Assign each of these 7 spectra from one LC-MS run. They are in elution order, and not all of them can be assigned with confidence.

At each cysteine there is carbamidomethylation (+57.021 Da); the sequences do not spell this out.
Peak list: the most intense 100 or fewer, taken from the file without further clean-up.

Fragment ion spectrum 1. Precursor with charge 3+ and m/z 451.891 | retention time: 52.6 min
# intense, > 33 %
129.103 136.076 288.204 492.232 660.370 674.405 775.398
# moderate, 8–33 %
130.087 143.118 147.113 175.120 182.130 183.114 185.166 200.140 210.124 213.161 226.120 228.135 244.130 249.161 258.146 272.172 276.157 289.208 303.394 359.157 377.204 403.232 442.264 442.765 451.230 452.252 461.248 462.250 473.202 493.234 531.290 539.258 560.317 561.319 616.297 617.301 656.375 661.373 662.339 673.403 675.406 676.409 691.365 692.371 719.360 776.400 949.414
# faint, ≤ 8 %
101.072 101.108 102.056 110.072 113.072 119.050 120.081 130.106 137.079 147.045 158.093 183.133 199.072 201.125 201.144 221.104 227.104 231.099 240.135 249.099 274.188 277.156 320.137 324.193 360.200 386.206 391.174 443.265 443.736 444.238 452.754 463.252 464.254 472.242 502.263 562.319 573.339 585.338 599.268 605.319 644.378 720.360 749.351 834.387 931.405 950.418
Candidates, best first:
1. YIKDN[Deamidated]GGIDTEK, probability 0.99
Fragment assignments:
101.108 imm K
102.056 imm E
129.103 y1-H2O
130.087 y1-NH3
130.106 y1-H2O M+1
136.076 imm Y
137.079 imm Y M+1
147.113 y1
228.135 internal-GGI
249.161 a2
258.146 y2-H2O
276.157 y2
277.156 b2
359.157 internal-KDN[Deamidated]
377.204 y3
472.242 internal-IKDN[Deamidated]
492.232 y4
493.234 y4 M+1
502.263 b4-H2O
539.258 y10 2+
605.319 y5
662.339 y6
719.360 y7
720.360 y7 M+1
749.351 b7
834.387 y8
931.405 y9-H2O
949.414 y9
950.418 y9 M+1

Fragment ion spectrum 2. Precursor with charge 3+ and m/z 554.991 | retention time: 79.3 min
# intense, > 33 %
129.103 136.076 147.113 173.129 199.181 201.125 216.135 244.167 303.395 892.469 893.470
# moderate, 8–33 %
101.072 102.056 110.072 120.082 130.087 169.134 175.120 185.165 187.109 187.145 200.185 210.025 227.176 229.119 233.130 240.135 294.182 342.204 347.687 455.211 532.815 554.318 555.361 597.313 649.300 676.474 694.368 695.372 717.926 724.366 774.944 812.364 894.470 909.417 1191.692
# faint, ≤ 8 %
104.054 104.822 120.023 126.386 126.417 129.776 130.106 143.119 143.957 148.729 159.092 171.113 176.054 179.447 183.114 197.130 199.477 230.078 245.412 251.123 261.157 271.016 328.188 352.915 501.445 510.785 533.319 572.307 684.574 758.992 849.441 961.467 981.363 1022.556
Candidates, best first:
1. LLLDVSKPTPPHSTR isolated at M+2, probability 0.80
2. VEGTVIPRPAATINPK, probability 0.10
Different peptides fit this precursor.
Fragment assignments for the leading candidate:
110.072 imm H
175.120 y1
199.181 a2
200.185 a2 M+1
227.176 b2
328.188 internal-LDV
342.204 internal-LLD
347.687 y6 2+
510.785 y9 2+
554.318 p 3+
597.313 y5
694.368 y6
695.372 y6 M+1
892.469 y8
893.470 y8 M+1
894.470 y8 M+2

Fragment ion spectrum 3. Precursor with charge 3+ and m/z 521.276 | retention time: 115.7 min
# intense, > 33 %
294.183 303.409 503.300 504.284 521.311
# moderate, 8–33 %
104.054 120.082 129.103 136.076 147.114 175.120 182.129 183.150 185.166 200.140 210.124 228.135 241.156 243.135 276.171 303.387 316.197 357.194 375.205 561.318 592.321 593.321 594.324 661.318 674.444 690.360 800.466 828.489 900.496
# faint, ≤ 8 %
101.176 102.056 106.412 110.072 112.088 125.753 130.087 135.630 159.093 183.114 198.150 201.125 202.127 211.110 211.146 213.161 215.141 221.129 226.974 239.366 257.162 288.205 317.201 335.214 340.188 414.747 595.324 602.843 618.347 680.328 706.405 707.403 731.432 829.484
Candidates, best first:
1. KCQMIPIEWVTR isolated at M+1, probability 0.80
Fragment assignments:
102.056 imm E
104.054 imm M
112.088 imm R-NH3
159.093 imm W
175.120 y1
276.171 y2
561.318 y4
661.318 b5
690.360 y5
900.496 y7

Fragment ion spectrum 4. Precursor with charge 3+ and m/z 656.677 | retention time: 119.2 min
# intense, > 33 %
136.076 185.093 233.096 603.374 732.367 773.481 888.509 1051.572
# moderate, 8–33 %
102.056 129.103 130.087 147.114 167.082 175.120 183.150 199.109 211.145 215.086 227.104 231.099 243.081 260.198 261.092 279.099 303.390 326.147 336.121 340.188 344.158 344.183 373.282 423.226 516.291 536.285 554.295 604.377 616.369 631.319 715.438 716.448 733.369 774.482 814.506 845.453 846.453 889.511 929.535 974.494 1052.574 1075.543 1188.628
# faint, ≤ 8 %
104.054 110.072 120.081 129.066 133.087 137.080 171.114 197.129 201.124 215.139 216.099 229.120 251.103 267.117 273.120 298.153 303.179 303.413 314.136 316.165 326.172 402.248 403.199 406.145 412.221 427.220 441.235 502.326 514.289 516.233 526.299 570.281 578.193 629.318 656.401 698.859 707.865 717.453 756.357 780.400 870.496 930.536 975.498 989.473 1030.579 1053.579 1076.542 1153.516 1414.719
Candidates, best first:
1. AGSGAPIPELTEITDNVQR, probability 0.99
Fragment assignments:
102.056 imm E
129.066 b2
175.120 y1
216.099 b3
273.120 b4
303.179 y2
316.165 y5 2+
326.147 b5-H2O
326.172 internal-ELT-H2O
340.188 internal-IPE
344.158 b5
344.183 internal-ELT
402.248 y3
423.226 y7 2+
441.235 internal-PELT
516.291 y4
526.299 a7
536.285 b7-H2O
554.295 b7
570.281 internal-PELTE
631.319 y5
698.859 y12-H2O 2+
707.865 y12 2+
732.367 y6
733.369 y6 M+1
845.453 y7
846.453 y7 M+1
974.494 y8
975.498 y8 M+1
1075.543 y9
1076.542 y9 M+1
1188.628 y10
1414.719 y12

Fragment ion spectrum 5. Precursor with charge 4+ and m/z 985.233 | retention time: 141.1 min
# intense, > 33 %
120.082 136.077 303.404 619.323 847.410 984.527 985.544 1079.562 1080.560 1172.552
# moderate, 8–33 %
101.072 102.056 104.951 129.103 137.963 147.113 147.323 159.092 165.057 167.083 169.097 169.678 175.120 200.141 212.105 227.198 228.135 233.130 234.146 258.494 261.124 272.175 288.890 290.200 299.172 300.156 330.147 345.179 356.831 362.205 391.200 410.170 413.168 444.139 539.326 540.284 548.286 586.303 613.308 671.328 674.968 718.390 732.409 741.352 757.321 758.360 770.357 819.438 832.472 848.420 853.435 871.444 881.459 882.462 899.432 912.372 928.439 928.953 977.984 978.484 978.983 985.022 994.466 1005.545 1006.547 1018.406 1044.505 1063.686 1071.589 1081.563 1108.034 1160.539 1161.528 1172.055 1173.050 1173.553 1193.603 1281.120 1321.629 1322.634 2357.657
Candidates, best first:
1. AVNRGDAYPSEIGASVHMVMQELGQTNPYSLAWQSK isolated at M+3, probability 0.40
2. AVNRGDAYPSEIGASVHMVMQ[Deamidated]ELGQTNPYSLAWQSK isolated at M+2, probability 0.40
3. AVNRGDAYPSEIGASVHMVMQELGQ[Deamidated]TNPYSLAWQSK isolated at M+2, probability 0.10
The 1 Da shift has two readings: isotope or deamidation.
Fragment assignments for the leading candidate:
101.072 imm Q
102.056 imm E
129.103 y1-H2O
136.077 imm Y
147.113 y1
159.092 imm W
234.146 y2
299.172 internal-LGQ
300.156 internal-EIG
345.179 y3-NH3
362.205 y3
540.284 y9 2+
548.286 y4
613.308 b6
619.323 y5
732.409 y6
819.438 y7
847.410 b8
848.420 b8 M+1
928.439 b18 2+
977.984 b19 2+
978.484 b19 2+ M+1
978.983 b19 2+ M+2
1079.562 y9
1080.560 y9 M+1
1081.563 y9 M+2
1160.539 b11
1172.055 b22 2+
1172.552 b22 2+ M+1
1173.050 b22 2+ M+2
1173.553 b22 2+ M+3
1193.603 y10
1322.634 y24-H2O 2+

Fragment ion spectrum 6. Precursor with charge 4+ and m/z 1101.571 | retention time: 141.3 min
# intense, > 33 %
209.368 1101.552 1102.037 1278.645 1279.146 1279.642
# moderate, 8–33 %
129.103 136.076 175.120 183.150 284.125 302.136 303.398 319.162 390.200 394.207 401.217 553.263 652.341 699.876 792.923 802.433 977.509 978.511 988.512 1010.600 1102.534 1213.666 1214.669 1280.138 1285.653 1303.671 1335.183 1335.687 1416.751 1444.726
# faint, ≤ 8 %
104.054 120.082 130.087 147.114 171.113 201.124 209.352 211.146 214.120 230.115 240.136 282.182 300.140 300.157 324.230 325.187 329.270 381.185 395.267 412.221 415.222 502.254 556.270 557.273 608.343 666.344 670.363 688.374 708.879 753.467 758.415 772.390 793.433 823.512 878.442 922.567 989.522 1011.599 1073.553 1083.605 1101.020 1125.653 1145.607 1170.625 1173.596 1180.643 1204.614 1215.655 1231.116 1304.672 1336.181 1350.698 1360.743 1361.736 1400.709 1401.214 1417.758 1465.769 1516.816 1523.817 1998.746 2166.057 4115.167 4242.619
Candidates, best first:
1. DSVISGYRVPAGTIVSMIPINSLYSEEYFPKPTEFLPER isolated at M+1, probability 0.90
Fragment assignments:
104.054 imm M
120.082 imm F
136.076 imm Y
175.120 y1
230.115 internal-AGT
284.125 b3-H2O
302.136 b3
324.230 internal-IPI
325.187 internal-PIN
401.217 y3
412.221 internal-PINS
415.222 b4
502.254 b5
652.341 b13 2+
688.374 internal-PINSLY
699.876 b14-H2O 2+
708.879 b14 2+
758.415 b15 2+
792.923 b16-H2O 2+
878.442 b8
977.509 b9
978.511 b9 M+1
988.512 y8
989.522 y8 M+1
1145.607 b11
1213.666 y10
1214.669 y10 M+1
1278.645 y21 2+
1279.146 y21 2+ M+1
1279.642 y21 2+ M+2
1280.138 y21 2+ M+3
1285.653 b13-H2O
1303.671 b13
1304.672 b13 M+1
1335.183 y22 2+
1335.687 y22 2+ M+1
1336.181 y22 2+ M+2
1360.743 y11
1361.736 y11 M+1
1400.709 y23 2+
1401.214 y23 2+ M+1
1416.751 b14
1417.758 b14 M+1

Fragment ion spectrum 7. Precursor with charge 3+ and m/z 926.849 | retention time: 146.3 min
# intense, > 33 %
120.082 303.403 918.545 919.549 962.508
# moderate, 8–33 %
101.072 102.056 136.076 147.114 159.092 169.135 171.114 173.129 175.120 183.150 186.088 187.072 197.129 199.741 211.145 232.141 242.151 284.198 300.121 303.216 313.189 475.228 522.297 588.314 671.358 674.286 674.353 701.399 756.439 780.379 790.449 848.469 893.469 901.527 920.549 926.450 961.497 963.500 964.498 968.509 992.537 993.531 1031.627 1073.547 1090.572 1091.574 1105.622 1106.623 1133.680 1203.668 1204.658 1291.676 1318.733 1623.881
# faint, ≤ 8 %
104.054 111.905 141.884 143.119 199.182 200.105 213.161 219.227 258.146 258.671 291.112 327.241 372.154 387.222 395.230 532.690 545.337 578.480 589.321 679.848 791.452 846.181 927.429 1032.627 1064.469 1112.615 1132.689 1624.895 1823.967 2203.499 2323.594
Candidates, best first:
1. IGIAAQMVGLAQGTFDATIPYLLERK isolated at M+2, probability 0.85
Fragment assignments:
101.072 imm Q
102.056 imm E
104.054 imm M
120.082 imm F
136.076 imm Y
143.119 a2
147.114 y1
171.114 b2
242.151 internal-GIA
284.198 b3
303.216 y2
313.189 internal-LAQ
545.337 y4
901.527 y7-NH3
918.545 y7
919.549 y7 M+1
920.549 y7 M+2
1031.627 y8
1032.627 y8 M+1
1132.689 y9
1318.733 y11
1623.881 y14
1624.895 y14 M+1

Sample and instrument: Species sampled: Drosophila melanogaster. Digestion protease: trypsin. The fragments were produced by HCD.